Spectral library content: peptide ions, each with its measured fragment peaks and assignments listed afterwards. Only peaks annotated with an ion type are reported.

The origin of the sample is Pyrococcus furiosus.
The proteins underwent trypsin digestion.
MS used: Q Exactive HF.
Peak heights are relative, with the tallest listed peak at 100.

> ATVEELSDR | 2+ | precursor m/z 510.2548
112.087 (10) (imm R-NH3); 145.098 (12) (a2); 155.081 (12) (b2-H2O); 175.119 (61) (y1); 201.124 (42) (internal TV);
229.119 (21) (internal VE); 254.150 (14) (b3-H2O); 360.150 (13) (y3-NH3); 377.179 (21) (y3); 490.262 (37) (y4);
619.306 (83) (y5); 730.337 (13) (y6-H2O); 748.349 (100) (y6); 847.417 (49) (y7)
Confidence: high, 99%

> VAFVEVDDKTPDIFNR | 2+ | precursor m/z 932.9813
120.081 (100) (imm F); 143.120 (11) (a2); 171.113 (30) (b2); 318.180 (94) (b3); 447.225 (18) (internal AFVE);
549.318 (29) (y4); 761.390 (50) (y6); 862.445 (24) (y7); 990.540 (16) (y8); 1105.559 (22) (y9);
1220.583 (36) (y10); 1319.650 (14) (y11); 1448.689 (23) (y12)
Confidence: high, 99%

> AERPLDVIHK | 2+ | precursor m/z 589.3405
110.072 (100) (imm H); 129.103 (16) (y1-H2O); 130.087 (11) (y1-NH3); 147.113 (21) (y1); 266.161 (20) (y2-H2O);
284.171 (34) (y2); 357.188 (9) (b3); 496.325 (5) (y4); 682.352 (50) (b6); 781.421 (38) (b7);
866.507 (24) (a8); 894.503 (49) (b8)
Confidence: high, 99%